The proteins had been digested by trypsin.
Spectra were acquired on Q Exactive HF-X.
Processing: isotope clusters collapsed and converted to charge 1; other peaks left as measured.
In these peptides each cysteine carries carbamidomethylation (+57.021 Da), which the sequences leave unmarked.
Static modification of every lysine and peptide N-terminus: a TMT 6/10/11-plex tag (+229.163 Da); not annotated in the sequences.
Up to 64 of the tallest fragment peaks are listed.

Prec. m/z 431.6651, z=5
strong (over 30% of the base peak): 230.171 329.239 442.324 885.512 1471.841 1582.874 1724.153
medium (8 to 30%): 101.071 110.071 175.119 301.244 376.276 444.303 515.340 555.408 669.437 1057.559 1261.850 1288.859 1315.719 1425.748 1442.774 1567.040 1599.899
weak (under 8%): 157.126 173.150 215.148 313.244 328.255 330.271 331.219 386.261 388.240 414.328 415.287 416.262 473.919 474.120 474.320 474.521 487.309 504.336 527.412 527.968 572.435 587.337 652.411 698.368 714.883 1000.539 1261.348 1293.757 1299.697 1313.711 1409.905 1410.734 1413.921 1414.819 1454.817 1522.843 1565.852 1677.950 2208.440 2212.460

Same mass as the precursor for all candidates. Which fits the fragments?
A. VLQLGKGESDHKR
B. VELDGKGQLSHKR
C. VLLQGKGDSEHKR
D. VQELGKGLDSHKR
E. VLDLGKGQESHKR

Answer: C (VLLQGKGDSEHKR).

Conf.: 99%
Ion assignments:
175.119 y1
669.437 y3
885.512 y5
1000.539 y6
1057.559 y7
1414.819 y8
1471.841 y9
1599.899 y10
329.239 b1
442.324 b2
555.408 b3
652.411 y3-NH3
1454.817 y9-NH3
1582.874 y10-NH3
301.244 a1
414.328 a2
527.412 a3
415.287 internal GK
587.337 internal GKGD
101.071 immonium Q
110.071 immonium H
230.171 intact tag